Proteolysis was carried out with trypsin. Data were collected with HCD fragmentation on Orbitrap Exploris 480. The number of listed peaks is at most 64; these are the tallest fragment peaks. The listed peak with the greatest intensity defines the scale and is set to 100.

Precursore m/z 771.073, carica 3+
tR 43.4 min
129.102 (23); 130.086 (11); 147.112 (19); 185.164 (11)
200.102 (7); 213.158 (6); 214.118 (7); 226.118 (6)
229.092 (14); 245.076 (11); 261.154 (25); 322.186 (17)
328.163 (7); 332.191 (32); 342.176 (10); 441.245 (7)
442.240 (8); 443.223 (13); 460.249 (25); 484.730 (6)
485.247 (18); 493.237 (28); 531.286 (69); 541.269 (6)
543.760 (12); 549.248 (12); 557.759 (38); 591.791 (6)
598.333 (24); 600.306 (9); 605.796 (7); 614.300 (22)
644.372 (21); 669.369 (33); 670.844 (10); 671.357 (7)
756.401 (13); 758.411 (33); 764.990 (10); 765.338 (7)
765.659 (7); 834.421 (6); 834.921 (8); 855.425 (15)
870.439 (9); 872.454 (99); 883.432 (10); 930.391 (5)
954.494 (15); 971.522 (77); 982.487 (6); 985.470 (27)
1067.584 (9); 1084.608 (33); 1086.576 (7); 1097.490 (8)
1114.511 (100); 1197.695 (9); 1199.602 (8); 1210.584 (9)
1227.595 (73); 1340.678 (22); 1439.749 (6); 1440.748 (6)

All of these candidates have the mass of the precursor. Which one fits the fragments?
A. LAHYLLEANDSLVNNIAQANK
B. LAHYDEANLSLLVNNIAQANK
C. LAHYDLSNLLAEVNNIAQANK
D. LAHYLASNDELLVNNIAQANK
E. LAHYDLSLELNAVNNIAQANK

Answer D: LAHYLASNDELLVNNIAQANK.

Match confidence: confident
Identified fragments: y1 (147.112); y2 (261.154); y3 (332.191); y4 (460.249); y5 (531.286); y6 (644.372); y7 (758.411); y8 (872.454); y9 (971.522); y10 (1084.608); y11 (1197.695); b3 (322.186); b4 (485.247); b5 (598.333); b6 (669.369); b7 (756.401); b8 (870.439); b9 (985.470); b9 2+ (493.237); b10 (1114.511); b10 2+ (557.759); b11 (1227.595); b11 2+ (614.300); b12 (1340.678); b12 2+ (670.844); b13 (1439.749); b15 2+ (834.421); y1-H2O (129.102); y1-NH3 (130.086); y4-H2O (442.240); y4-NH3 (443.223); y8-NH3 (855.425); y9-NH3 (954.494); y10-NH3 (1067.584); b9-NH3 2+ (484.730); b10-NH3 (1097.490); b10-NH3 2+ (549.248); a11 (1199.602); int LV-CO (185.164); int AQ (200.102); int LV (213.158); int VN (214.118); int NN (229.092); int DE (245.076); int VNN (328.163); int NNI (342.176); int LVNN (441.245); b15 2+ isotope (834.921); b13 isotope (1440.748)